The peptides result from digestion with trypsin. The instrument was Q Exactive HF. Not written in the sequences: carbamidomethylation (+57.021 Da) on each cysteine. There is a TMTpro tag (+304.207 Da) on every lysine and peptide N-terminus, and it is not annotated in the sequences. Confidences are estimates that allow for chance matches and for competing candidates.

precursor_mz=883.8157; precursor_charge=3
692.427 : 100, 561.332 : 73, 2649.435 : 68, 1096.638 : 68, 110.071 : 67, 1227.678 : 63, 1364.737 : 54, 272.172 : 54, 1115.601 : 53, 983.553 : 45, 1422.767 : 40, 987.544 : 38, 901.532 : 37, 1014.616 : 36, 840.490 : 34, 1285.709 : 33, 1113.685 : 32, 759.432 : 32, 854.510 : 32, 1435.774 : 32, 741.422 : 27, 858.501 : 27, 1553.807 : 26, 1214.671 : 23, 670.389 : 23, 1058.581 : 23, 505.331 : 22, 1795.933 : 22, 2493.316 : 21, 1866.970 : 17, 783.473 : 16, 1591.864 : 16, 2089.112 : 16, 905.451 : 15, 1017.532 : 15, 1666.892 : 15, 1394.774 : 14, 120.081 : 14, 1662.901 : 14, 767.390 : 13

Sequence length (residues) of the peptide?
Residues: 23.

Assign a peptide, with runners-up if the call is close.
GAQPTVEAGVAHMIEALGVLEPR (prob. 99%)

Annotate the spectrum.
imm. H (110.071); y2 (272.172); b3 (561.332); y6 (670.389); b5-H2O (741.422); b5 (759.432); y7 (783.473); b6-H2O (840.490); y8 (854.510); b6 (858.501); y9 (983.553); b7 (987.544); b8 (1058.581); y10 (1096.638); b9 (1115.601); b10 (1214.671); y11 (1227.678); b11 (1285.709); y12 (1364.737); a12 (1394.774); b12 (1422.767); y13 (1435.774); b13 (1553.807); y15 (1591.864); y16 (1662.901); b14 (1666.892); b15 (1795.933); b16 (1866.970); y20 (2089.112); precursor (2649.435)

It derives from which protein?
DENN domain containing 4B (Dennd4b, F1LTT7), residues 982 to 1004.